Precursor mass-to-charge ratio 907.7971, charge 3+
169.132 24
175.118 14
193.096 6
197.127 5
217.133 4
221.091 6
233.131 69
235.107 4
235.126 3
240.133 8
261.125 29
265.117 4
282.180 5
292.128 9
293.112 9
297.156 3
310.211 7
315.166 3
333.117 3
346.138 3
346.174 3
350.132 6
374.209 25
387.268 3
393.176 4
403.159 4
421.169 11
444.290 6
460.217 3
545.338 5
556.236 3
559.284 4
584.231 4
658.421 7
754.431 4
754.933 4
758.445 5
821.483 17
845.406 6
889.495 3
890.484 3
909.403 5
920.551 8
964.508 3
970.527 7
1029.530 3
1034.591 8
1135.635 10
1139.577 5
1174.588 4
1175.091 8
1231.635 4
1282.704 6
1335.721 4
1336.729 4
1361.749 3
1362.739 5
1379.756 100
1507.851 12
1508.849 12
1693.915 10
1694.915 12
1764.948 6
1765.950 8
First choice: M(ox)IIAGYEYAGEKPFTNVYLTGLVR (almost certain)
PTMs: oxidation on M1
Elemental formula: C126H193N29O36S
Precursor error: -6.9 ppm
Share of listed intensity explained: 81%
Bond coverage: 17 of 23
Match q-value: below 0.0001
From protein: Valine--tRNA ligase (valS, A5FHM0)
Position in protein: 506-529
Protein's organism: Flavobacterium johnsoniae
Neutral mass: 2720.369 Da
Order taken from the database: M1-I2, A4-E7, G10-E11, L22-V23
Fragment annotation: {"y12": 1379.756, "a2": 233.131, "b2": 261.125, "b3": 374.209, "y7": 821.483, "y1": 175.118, "y13 isotope": 1508.849, "y15 isotope": 1694.915, "y13": 1507.851, "int. AGYE": 421.169, "y10": 1135.635, "y15": 1693.915, "int. AGY": 292.128, "int. YE": 293.112, "y9": 1034.591, "y16 isotope": 1765.950, "y21 2+ isotope": 1175.091, "y8": 920.551, "b3-CH4SO": 310.211, "y6": 658.421, "y11": 1282.704, "int. GYE": 350.132, "y16": 1764.948, "int. GY": 221.091, "y4": 444.290, "int. GY-CO": 193.096, "y5": 545.338, "b2-CH4SO": 197.127, "y12-NH3": 1362.739, "y21 2+": 1174.588, "int. PFTNV": 559.284, "y13 2+ isotope": 754.933, "y13 2+": 754.431, "int. YA": 235.107, "int. YE-CO": 265.117, "y3": 387.268, "int. PFTN": 460.217, "y17 2+": 964.508, "int. PFT": 346.174, "y12-H2O": 1361.749, "int. GEK-H2O": 297.156, "int. GEK": 315.166}

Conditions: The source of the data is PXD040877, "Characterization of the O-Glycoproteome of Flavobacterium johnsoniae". Species sampled: Flavobacterium johnsoniae UW101. The sample: strain: UW101; material: soluble fraction; extract: SDS-PAGE gel bands, trypsin digest. Digestion of the proteins employed trypsin. The mass spectrometer was Orbitrap Fusion Lumos.